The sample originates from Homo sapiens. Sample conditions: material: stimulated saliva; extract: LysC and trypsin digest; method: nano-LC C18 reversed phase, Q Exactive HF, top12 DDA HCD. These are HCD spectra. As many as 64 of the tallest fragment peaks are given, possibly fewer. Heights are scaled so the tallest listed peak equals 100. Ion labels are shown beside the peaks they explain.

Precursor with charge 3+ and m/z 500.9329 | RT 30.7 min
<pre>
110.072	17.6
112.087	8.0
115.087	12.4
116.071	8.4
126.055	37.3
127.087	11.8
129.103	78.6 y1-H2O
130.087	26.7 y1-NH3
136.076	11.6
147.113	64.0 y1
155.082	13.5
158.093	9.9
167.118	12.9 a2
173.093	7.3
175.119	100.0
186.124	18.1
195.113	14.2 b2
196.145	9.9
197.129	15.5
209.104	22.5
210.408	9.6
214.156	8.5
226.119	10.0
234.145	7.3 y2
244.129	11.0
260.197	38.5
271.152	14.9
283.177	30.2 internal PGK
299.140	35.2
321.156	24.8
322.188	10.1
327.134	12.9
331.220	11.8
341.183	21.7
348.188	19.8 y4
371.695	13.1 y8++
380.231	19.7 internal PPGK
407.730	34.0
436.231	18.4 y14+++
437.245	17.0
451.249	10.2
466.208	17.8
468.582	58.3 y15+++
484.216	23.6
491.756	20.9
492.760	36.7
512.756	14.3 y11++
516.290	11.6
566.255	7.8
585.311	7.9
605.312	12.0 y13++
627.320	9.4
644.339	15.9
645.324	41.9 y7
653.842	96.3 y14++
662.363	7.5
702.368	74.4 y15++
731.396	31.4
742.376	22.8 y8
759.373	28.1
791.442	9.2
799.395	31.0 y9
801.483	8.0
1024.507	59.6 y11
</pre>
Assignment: PPPGKPQGPPAQ[Deamidated]GGSK
Confidence: 99%
Close rivals: -
Mass error: +2.4 ppm | Matched intensity: 47% | Protein: Basic salivary proline-rich protein 1 (PRB1, P04280) | Protein positions: 316-331 | Organism: Homo sapiens | Precursor neutral mass: 1499.777 Da